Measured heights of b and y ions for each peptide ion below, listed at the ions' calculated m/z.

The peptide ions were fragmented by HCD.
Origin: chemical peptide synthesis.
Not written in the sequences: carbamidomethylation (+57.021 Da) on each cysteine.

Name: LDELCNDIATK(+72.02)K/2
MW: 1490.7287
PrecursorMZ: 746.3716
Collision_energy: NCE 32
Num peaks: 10
147.113 46 y1
229.118 97 b2
347.229 31 y2
358.161 100 b3
448.277 36 y3
471.245 15 b4
519.314 33 y4
632.316 1 y10²⁺
632.398 17 y5
861.468 32 y7

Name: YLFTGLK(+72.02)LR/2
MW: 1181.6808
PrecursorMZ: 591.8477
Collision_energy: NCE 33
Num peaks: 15
175.119 10 y1
277.155 28 b2
288.203 4 y2
301.205 1 y4²⁺
329.716 1 y5²⁺
380.240 2 y6²⁺
424.223 2 b3
453.774 1 y7²⁺
488.319 9 y3
525.271 1 b4
601.403 7 y4
658.425 39 y5
759.472 54 y6
906.541 100 y7
1019.625 10 y8

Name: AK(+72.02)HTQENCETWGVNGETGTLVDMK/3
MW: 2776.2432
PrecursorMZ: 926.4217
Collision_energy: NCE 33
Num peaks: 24
147.113 21 y1
272.160 8 b2
278.153 53 y2
393.180 58 y3
409.219 26 b3
441.209 7 b7²⁺
492.249 36 y4
510.267 19 b4
605.333 28 y5
638.326 18 b5
706.380 12 y6
763.402 43 y7
767.368 32 b6
864.450 62 y8
881.411 32 b7
993.492 15 y9
1050.514 59 y10
1164.557 100 y11
1193.042 100 b21²⁺
1263.625 19 y12
1320.646 54 y13
1506.726 12 y14
1514.633 10 b12
1607.773 7 y15

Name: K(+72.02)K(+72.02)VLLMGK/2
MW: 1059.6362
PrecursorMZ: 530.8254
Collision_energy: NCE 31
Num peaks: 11
147.113 100 y1
204.134 33 y2
335.175 21 y3
448.259 18 y4
500.308 15 b3
561.343 14 y5
613.392 10 b4
660.411 21 y6
726.476 5 b5
857.516 1 b6
860.527 8 y7

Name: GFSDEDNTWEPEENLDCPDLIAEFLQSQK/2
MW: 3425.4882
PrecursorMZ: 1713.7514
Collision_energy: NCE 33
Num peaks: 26
147.113 11 y1
205.097 6 b2
275.171 10 y2
292.129 6 b3
362.203 57 y3
407.156 6 b4
490.262 38 y4
536.199 12 b5
603.346 46 y5
651.226 11 b6
750.414 54 y6
765.269 11 b7
866.316 17 b8
879.457 39 y7
950.494 100 y8
1052.396 7 b9
1063.578 28 y9
1123.536 3 y19²⁺
1176.662 26 y10
1181.438 10 b10
1291.689 5 y11
1388.742 45 y12
1548.773 24 y13
1663.800 10 y14
1776.884 7 y15
1890.927 4 y16

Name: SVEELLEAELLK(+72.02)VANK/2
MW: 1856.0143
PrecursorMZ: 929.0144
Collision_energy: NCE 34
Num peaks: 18
147.113 43 y1
187.108 92 b2
261.156 58 y2
316.150 59 b3
332.193 98 y3
431.261 100 y4
445.193 90 b4
558.277 29 b5
631.377 87 y5
671.361 15 b6
744.461 38 y6
800.404 11 b7
857.545 48 y7
986.588 54 y8
1000.483 31 b9
1057.625 71 y9
1186.668 85 y10
1299.752 70 y11

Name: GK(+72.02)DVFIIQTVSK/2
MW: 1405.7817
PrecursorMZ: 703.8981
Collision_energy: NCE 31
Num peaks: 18
147.113 13 y1
234.145 17 y2
258.145 53 b2
333.213 6 y3
373.172 100 b3
434.261 21 y4
468.282 2 y8²⁺
472.240 10 b4
562.320 19 y5
619.309 9 b5
675.404 28 y6
732.393 3 b6
788.488 20 y7
845.477 2 b7
935.556 51 y8
973.535 1 b8
1034.625 20 y9
1149.651 34 y10

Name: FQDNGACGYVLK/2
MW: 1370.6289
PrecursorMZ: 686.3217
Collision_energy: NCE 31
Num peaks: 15
147.113 73 y1
260.197 43 y2
276.134 66 b2
359.265 26 y3
391.161 32 b3
505.204 2 b4
548.758 6 y10²⁺
579.350 20 y5
633.263 4 b6
739.381 25 y6
810.418 18 y7
867.439 36 y8
981.482 18 y9
1096.509 100 y10
1225.531 1 b11

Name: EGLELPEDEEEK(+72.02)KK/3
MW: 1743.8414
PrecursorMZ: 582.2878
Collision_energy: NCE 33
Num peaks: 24
147.113 4 y1
187.071 5 b2
238.166 1 y3²⁺
275.208 3 y2
300.155 4 b3
367.208 1 y5²⁺
429.198 1 b4
431.729 1 y6²⁺
475.324 4 y3
489.243 3 y7²⁺
542.282 1 b5
553.764 4 y8²⁺
602.291 100 y9²⁺
604.366 4 y4
658.833 14 y10²⁺
723.354 2 y11²⁺
733.409 5 y5
779.896 1 y12²⁺
808.407 1 y13²⁺
862.452 5 y6
977.479 17 y7
1106.521 12 y8
1203.574 12 y9
1316.658 1 y10

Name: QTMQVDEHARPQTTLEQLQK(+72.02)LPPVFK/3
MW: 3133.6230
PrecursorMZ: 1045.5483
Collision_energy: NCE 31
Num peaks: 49
147.113 16 y1
197.128 3 y3²⁺
230.114 18 b2
294.181 31 y2
361.154 4 b3
393.250 4 y3
489.213 4 b4
490.302 21 y4
514.811 5 y8²⁺
587.355 100 y5
588.281 3 b5
598.777 1 b10²⁺
635.382 2 y10²⁺
700.439 12 y6
703.308 1 b6
711.333 2 b12²⁺
761.857 1 b13²⁺
812.381 2 b14²⁺
832.351 1 b7
868.923 9 b15²⁺
900.555 13 y7
921.522 1 y15²⁺
933.444 7 b16²⁺
970.049 3 y16²⁺
997.473 10 b17²⁺
1040.447 1 b9
1048.099 4 y17²⁺
1054.016 1 b18²⁺
1083.618 4 y18²⁺
1118.045 8 b19²⁺
1141.698 4 y9
1152.147 7 y19²⁺
1196.548 2 b10
1216.668 19 y20²⁺
1218.103 27 b20²⁺
1269.757 4 y10
1274.182 15 y21²⁺
1323.171 2 b22²⁺
1323.716 6 y22²⁺
1387.745 4 y23²⁺
1398.799 4 y11
1421.659 1 b12
1453.266 9 y24²⁺
1494.766 1 b25²⁺
1503.790 5 y25²⁺
1511.883 2 y12
1612.931 1 y13
1623.754 1 b14
1939.090 1 y16

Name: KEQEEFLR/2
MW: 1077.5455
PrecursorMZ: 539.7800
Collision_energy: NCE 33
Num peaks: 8
175.119 50 y1
258.145 6 b2
282.661 4 y4²⁺
386.203 3 b3
515.246 4 b4
564.314 63 y4
693.357 100 y5
821.415 98 y6